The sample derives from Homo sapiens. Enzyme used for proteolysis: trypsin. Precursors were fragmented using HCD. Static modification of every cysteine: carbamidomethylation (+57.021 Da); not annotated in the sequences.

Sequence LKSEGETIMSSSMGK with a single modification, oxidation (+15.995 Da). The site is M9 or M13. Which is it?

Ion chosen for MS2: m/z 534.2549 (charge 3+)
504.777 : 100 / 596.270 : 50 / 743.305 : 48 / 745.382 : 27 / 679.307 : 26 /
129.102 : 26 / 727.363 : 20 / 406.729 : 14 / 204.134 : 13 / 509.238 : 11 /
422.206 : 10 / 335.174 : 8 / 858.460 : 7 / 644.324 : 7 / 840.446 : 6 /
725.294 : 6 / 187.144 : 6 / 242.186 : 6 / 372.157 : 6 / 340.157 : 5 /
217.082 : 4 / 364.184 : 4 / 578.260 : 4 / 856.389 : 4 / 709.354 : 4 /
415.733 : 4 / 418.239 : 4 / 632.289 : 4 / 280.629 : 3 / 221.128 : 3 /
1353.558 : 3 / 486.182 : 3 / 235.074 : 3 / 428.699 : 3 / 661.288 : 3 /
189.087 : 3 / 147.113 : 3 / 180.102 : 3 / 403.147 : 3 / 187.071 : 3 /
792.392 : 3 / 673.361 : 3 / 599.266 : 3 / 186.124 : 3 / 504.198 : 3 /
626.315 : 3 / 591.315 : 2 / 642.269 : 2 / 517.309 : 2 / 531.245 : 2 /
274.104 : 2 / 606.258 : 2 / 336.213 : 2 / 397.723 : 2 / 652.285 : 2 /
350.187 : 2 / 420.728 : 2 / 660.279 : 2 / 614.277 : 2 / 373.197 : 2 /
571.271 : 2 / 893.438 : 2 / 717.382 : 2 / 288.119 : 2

A fit to y(4) at 422.206, y(5) at 509.238 and y(6) at 596.270 is obtained with M9 and not with M13. The location is M9: LKSEGETIM[Oxidation]SSSMGK.

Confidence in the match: 99%
Interpreted peaks: 129.10 = y(1)-H2O | 147.11 = y(1) | 186.12 = y(2)-H2O | 187.07 = int(EG) | 189.09 = int(SE-CO) | 204.13 = y(2) | 217.08 = int(SE) | 235.07 = int(M[Oxidation]S) | 242.19 = b(2) | 274.10 = int(SEG) | 288.12 = int(GET) | 335.17 = y(3) | 340.16 = y(7)-CH4SO++ | 364.18 = b(7)-H2O++ | 372.16 = y(7)++ | 403.15 = int(SEGE) | 420.73 = b(8)-H2O++ | 422.21 = y(4) | 428.70 = y(8)++ | 509.24 = y(5) | 578.26 = y(6)-H2O | 596.27 = y(6) | 626.32 = b(6)-H2O | 644.32 = b(6) | 679.31 = y(7)-CH4SO | 725.29 = y(7)-H2O | 727.36 = b(7)-H2O | 743.31 = y(7) | 792.39 = y(8)-CH4SO | 840.45 = b(8)-H2O | 856.39 = y(8) | 858.46 = b(8) | 893.44 = y(9)-CH4SO